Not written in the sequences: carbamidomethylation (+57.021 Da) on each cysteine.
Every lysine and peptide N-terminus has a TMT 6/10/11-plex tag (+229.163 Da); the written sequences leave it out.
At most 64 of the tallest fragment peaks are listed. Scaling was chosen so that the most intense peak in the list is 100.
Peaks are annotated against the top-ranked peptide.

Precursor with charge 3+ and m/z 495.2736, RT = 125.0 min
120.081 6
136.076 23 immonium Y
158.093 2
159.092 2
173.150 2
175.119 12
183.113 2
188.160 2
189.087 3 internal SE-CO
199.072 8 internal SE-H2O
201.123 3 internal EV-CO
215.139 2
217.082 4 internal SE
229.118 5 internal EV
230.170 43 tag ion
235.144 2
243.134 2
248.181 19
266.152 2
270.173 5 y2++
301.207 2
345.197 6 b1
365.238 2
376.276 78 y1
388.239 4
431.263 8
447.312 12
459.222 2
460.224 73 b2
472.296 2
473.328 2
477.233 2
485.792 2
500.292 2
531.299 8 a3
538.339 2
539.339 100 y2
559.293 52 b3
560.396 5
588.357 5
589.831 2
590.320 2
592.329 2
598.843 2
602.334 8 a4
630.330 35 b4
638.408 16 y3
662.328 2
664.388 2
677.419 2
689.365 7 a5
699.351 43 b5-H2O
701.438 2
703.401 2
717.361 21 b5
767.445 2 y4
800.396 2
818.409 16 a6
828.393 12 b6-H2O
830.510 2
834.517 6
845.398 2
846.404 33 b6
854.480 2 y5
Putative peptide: DDVASEVYK
Match probability: 0.99
Close rivals: nothing close
Chemical formula: C60[13C]8H108N12[15N]2O22
Monoisotopic mass: 1482.7972 Da
Precursor mass error: +1.2 ppm
Intensity explained: 82%
Cleavages seen: 8 of 8
Source protein: GPI-anchor transamidase component PIGS (PIGS, Q96S52)
Residues: 459-467
Measured neutral mass: 1482.799 Da

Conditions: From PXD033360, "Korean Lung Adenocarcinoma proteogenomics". Sample origin: Homo sapiens. Recorded for this sample: material: lung tissue; clinical group: never-smoker lung adenocarcinoma without EGFR or ALK alteration; extract: tryptic peptides, high-pH reversed-phase fraction, global proteome; fraction: 16. Digestion of the proteins employed trypsin. The spectra come from Q Exactive, and fragmentation was by HCD.